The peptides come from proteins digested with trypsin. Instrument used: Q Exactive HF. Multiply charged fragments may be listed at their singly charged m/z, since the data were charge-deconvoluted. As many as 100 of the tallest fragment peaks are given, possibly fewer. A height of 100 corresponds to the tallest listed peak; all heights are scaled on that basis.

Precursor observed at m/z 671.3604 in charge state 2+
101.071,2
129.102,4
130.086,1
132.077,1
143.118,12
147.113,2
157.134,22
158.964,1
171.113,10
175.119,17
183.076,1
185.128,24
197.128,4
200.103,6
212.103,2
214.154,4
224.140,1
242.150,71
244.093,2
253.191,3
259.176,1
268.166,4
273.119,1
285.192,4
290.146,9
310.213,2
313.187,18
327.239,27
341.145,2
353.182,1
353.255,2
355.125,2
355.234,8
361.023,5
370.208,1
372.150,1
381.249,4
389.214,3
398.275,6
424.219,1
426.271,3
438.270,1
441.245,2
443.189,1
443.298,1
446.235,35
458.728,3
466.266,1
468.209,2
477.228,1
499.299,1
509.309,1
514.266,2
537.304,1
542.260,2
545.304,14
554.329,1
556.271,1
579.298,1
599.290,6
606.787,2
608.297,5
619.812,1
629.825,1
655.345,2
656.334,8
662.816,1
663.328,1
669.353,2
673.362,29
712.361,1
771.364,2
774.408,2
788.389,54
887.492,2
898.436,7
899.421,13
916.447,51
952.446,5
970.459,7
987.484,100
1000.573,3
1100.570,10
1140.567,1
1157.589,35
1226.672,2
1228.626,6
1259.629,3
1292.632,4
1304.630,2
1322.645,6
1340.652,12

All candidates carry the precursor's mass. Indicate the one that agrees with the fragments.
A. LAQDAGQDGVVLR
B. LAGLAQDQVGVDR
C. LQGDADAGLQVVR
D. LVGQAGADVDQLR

Answer: B
The counts of b and y ions that match are 7 for A, 20 for B, 4 for C and 3 for D.

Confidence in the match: 99%
Interpreted peaks:
101.071	imm. Q
143.118	internal-GL-CO
157.134	a2
171.113	internal-GL
175.119	y1
185.128	b2
200.103	internal-AQ
214.154	a3
224.140	b3-H2O
242.150	b3
244.093	internal-QD
273.119	y2-NH3
290.146	y2
313.187	internal-LAQ
327.239	a4
355.234	b4
370.208	internal-GLAQ
372.150	internal-QDQ
389.214	y3
398.275	a5
426.271	b5
443.189	internal-AQDQ
446.235	y4
458.728	y8++
537.304	b6-NH3
545.304	y5
554.329	b6
579.298	y11++
656.334	y6-NH3
669.353	b7
673.362	y6
771.364	y7-NH3
788.389	y7
898.436	y8-H2O
899.421	y8-NH3
916.447	y8
970.459	y9-NH3
987.484	y9
1100.570	y10
1140.567	y11-NH3
1157.589	y11
1228.626	y12